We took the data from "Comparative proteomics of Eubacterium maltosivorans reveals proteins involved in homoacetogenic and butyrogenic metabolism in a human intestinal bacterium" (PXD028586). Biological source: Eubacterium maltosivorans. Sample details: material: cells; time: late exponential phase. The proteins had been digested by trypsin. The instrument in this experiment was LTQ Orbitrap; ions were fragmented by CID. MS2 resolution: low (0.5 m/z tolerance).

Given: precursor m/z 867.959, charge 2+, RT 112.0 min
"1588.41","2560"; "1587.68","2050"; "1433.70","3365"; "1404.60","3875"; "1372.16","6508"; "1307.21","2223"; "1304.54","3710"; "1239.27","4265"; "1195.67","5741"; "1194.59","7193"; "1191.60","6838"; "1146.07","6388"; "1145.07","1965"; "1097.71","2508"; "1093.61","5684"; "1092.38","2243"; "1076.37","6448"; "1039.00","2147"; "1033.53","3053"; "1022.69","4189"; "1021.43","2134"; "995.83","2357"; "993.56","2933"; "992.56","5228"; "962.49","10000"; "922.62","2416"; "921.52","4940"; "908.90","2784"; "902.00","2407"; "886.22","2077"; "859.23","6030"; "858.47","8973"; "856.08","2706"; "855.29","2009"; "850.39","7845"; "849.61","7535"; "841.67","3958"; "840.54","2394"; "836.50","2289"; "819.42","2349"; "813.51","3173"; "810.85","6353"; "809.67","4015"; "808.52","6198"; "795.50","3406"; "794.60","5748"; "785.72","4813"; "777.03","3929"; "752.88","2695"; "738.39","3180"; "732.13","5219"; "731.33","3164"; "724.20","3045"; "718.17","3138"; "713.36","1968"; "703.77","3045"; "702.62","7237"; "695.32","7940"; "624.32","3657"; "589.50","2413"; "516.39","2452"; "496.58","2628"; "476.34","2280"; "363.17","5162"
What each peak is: y3 363.17, y4 476.34, a5 516.39, y5 589.50, y6 702.62, y6 M+1 703.77, y13++ 752.88, y8 962.49, b9 1033.53, y9 1076.37, y10 1191.60, y11 1304.54, y12 1433.70
Assignment: MVAELDNPYILITDK (0.99)
Modified residues: none; Formula: C78H127N17O25S; Bonds covered: 10 of 14; Source protein: Chaperonin GroEL (groL, A0A4P9CBZ7); Location: 209-223; Protein's organism: Eubacterium maltosivorans; Residues whose order the peaks leave open: M1-V2, P8-Y9, T13-K15